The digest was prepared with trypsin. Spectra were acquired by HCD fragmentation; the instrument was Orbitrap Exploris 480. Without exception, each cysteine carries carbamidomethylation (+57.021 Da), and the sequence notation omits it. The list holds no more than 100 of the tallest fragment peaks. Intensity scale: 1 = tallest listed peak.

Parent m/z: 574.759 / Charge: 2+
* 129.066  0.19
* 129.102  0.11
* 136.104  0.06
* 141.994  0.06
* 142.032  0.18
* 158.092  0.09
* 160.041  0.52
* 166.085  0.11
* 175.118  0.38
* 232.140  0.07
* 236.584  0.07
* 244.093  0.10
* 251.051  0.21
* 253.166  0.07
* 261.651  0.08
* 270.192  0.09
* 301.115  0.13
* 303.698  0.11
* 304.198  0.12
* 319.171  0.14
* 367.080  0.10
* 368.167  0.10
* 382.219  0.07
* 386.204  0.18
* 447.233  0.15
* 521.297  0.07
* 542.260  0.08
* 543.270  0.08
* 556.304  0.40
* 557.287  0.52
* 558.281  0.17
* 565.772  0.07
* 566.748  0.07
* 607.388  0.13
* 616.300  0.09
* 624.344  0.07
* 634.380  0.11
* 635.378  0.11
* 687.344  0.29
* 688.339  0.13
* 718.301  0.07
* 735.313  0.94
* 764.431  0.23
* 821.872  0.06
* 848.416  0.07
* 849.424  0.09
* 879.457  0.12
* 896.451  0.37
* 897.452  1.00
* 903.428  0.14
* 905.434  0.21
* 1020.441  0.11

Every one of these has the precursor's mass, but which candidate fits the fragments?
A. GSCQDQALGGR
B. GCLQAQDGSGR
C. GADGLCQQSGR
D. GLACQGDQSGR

C fits best. Count of matched b and y ions: 2 for A, 3 for B, 12 for C and 4 for D.

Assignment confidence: 99%
Labelled peaks:
- 129.066: b2
- 158.092: y1-NH3
- 175.118: y1
- 232.140: y2
- 244.093: b3
- 301.115: b4
- 319.171: y3
- 368.167: y6^2
- 447.233: y4
- 557.287: y5-H2O
- 718.301: y6-NH3
- 735.313: y6
- 848.416: y7
- 905.434: y8
- 1020.441: y9